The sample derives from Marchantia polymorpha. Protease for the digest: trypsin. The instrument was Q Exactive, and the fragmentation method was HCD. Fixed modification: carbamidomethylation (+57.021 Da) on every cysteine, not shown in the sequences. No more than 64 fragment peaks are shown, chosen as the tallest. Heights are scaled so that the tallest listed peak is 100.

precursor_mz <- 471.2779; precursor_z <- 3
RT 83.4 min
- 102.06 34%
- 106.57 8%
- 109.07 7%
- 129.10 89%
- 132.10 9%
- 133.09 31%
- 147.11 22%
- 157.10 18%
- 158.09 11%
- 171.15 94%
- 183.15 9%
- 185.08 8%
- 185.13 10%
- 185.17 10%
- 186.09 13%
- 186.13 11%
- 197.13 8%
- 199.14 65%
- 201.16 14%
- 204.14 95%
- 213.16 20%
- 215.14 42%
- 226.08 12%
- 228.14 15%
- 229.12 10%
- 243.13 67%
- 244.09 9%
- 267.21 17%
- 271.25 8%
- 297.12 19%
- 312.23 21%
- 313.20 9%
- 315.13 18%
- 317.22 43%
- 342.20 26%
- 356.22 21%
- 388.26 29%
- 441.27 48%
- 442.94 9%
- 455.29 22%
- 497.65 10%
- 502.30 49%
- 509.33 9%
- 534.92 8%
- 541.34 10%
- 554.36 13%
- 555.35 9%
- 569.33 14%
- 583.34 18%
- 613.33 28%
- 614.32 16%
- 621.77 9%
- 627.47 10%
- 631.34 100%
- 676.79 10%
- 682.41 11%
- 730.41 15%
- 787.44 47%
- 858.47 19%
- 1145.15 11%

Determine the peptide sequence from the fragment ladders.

Precursor record: m/z 471.2779 | charge 3+ | neutral mass 1410.812 Da.

y ladder from the C-terminus, baseline water + proton = 19.018:
y1 147.11: +128.09 = K
y2 204.14: +57.03 = G
y3 317.22: +113.08 = L/I
y4 388.26: +71.04 = A
y5 502.30: +114.04 = N
y6 631.34: +129.04 = E
y7 730.41: +99.07 = V
y8 787.44: +57.03 = G
y9 858.47: +71.03 = A
Last y ion to MH+: 553.35 = unidentified residues

b ions read from the N-terminal end; the starting point is a proton (1.007):
b2 199.14: +198.13 = perhaps V + V
b3 312.23: +113.09 = L/I
b4 441.27: +129.04 = E
b5 554.36: +113.09 = L/I
b? 682.41: +128.05 = possibly Q, or A + G (order not shown)

These singly charged ions give only part of the sequence: [198.13]LELAGVENALGK. Leu and Ile weigh the same, so both are written L.

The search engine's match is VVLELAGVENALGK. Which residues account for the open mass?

VV accounts for the 198.13 gap (calc. 198.137).
Whole peptide: calculated 1410.808 Da, measured 1410.812.

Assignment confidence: 0.99
Matched peaks:
m/z 147.11: y1
m/z 204.14: y2
m/z 317.22: y3
m/z 388.26: y4
m/z 502.30: y5
m/z 631.34: y6
m/z 730.41: y7
m/z 787.44: y8
m/z 858.47: y9
m/z 199.14: b2
m/z 312.23: b3
m/z 441.27: b4
m/z 554.36: b5
m/z 682.41: b7
m/z 129.10: y1-H2O
m/z 186.13: y2-H2O
m/z 613.33: y6-H2O
m/z 614.32: y6-NH3
m/z 171.15: a2
m/z 157.10: internal GV
m/z 158.09: internal NA-CO
m/z 185.13: internal LA
m/z 185.17: internal VL-CO
m/z 186.09: internal NA
m/z 213.16: internal VL
m/z 215.14: internal LE-CO
m/z 226.08: internal EN-H2O
m/z 228.14: internal AGV
m/z 229.12: internal VE
m/z 243.13: internal LE
m/z 244.09: internal EN
m/z 297.12: internal ENA-H2O
m/z 315.13: internal ENA
m/z 342.20: internal VLE
m/z 356.22: internal LEL
m/z 455.29: internal VLEL
m/z 102.06: imm(E)